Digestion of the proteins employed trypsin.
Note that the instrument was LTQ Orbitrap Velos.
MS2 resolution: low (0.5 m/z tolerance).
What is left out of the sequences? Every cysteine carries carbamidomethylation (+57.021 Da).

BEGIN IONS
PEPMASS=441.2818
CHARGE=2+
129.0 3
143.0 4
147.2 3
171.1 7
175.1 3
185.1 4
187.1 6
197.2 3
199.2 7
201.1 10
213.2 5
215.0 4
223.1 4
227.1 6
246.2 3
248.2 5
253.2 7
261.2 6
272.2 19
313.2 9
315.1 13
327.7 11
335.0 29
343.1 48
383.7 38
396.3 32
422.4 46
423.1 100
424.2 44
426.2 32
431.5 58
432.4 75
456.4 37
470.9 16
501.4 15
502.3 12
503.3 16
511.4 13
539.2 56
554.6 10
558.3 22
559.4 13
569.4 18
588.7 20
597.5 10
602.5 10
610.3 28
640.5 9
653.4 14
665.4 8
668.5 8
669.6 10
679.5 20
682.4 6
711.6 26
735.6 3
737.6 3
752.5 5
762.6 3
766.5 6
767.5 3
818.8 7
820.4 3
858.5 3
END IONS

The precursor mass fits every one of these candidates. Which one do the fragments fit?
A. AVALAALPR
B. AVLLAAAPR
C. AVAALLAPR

Best fit: C

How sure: 99%
Ion assignments: {"a2": 143.0, "b2": 171.1, "y1": 175.1, "y2": 272.2, "b4": 313.2, "y3": 343.1, "b5": 426.2, "precursor-18^2": 432.4, "y4": 456.4, "b6": 539.2, "y5": 569.4, "b7": 610.3, "y6": 640.5, "a8": 679.5, "y7": 711.6}